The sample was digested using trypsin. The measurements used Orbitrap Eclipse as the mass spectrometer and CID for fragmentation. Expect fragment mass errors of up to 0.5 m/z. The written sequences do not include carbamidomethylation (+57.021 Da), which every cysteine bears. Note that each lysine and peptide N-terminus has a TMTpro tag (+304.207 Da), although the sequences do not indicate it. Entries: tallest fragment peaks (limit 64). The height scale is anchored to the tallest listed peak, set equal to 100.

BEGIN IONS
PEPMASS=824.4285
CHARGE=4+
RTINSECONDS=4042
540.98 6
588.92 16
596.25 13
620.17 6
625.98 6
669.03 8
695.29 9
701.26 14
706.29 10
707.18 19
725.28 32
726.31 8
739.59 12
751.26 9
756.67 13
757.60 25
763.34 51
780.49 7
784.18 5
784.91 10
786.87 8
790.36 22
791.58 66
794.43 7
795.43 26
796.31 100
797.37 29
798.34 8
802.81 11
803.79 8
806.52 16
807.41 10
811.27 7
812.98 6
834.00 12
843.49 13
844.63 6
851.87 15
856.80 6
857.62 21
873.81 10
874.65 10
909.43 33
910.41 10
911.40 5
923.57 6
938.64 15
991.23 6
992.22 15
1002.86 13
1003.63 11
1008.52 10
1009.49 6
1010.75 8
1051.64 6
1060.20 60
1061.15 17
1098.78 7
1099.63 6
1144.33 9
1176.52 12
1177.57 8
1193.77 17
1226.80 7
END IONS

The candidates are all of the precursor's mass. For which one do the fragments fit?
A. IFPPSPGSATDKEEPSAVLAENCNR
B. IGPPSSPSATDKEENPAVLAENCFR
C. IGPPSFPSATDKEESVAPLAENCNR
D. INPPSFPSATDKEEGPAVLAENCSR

The answer is B, IGPPSSPSATDKEENPAVLAENCFR. Matched b and y ions per candidate: 4 for A, 19 for B, 4 for C and 5 for D.

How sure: high, 99%
Ions assigned: 588.92: y10++ | 596.25: y4 | 725.28: y5 | 726.31: y5 isotope | 796.31: y6 | 797.37: y6 isotope | 843.49: b6 | 844.63: b6 isotope | 909.43: y7 | 910.41: y7 isotope | 938.64: b13++ | 991.23: y14++ | 1008.52: y8 | 1060.20: b15++ | 1144.33: b17++ | 1176.52: y10 | 1177.57: y10 isotope | 1193.77: b18++ | 1226.80: y19++